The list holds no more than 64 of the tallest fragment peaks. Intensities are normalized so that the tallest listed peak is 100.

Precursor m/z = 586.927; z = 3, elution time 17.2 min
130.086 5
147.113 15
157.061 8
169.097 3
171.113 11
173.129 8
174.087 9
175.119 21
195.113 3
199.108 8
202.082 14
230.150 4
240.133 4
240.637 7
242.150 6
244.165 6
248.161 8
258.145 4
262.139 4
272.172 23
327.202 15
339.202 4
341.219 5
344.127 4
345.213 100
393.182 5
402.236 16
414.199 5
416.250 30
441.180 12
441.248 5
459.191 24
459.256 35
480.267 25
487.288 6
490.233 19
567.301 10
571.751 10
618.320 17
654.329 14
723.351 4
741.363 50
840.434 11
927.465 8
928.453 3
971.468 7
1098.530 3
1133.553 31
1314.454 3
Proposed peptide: NSSDQEGNSVSSSPAHR, probability 99%
Share of listed intensity explained: 27%
Bonds covered: 9 of 16
Organism: Mus musculus
Precursor neutral mass: 1757.759 Da
Residues the ladder does not order: N1-S2, S3-E6, G7-N8, P14-H16
Matched peaks:
175.12  y1
480.27  y4
240.64  y4 2+
567.30  y5
654.33  y6
741.36  y7
840.43  y8
927.47  y9
1098.53  y11
202.08  b2
723.35  y7-H2O
174.09  a2

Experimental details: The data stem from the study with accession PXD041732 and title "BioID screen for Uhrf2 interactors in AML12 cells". Sample from Mus musculus. Sample conditions: strain: AML12; material: hepatocyte cell line cells; genotype: doxycycline-inducible Uhrf2-BioID; treatment: doxycycline + MG-132; dose: doxycycline 10 ug/ml, MG-132 5 uM; medium: DMEM, 10% FBS, 1% penicillin/streptomycin, 50 uM biotin; extract: streptavidin pull-down of biotinylated proteins. The proteins had been digested by trypsin. The spectra were recorded on Q Exactive HF.